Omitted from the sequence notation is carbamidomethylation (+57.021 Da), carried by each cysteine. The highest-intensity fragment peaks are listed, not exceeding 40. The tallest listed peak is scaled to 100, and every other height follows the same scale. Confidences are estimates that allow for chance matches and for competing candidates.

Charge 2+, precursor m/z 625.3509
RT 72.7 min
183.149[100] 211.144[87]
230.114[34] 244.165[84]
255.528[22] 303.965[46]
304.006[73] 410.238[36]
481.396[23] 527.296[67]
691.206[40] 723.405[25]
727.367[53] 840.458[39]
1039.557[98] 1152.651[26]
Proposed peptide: PLAQLAEPWPK [high, 99%]
Modifications: none; Error: +0.5 ppm; Intensity explained: 72%; Bond coverage: 6 of 10; From protein: Ribosomal protein S6 kinase (rps6ka1, A0AB32TB58); Species: Danio rerio; Measured neutral mass: 1248.687 Da
Assigned peaks: 183.149 -> a(2), 211.144 -> b(2), 244.165 -> y(2), 410.238 -> b(4), 527.296 -> y(4), 723.405 -> b(7), 727.367 -> y(6), 840.458 -> y(7), 1039.557 -> y(9), 1152.651 -> y(10)

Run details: Origin (species): Danio rerio. Experimental condition: material: photoreceptor outer segments (retina); genotype: bbs1 knockout; time: adult, 5 months; extract: sucrose gradient enriched outer segments. The proteins were cleaved with trypsin. Fragmentation: HCD; instrument: Q Exactive HF.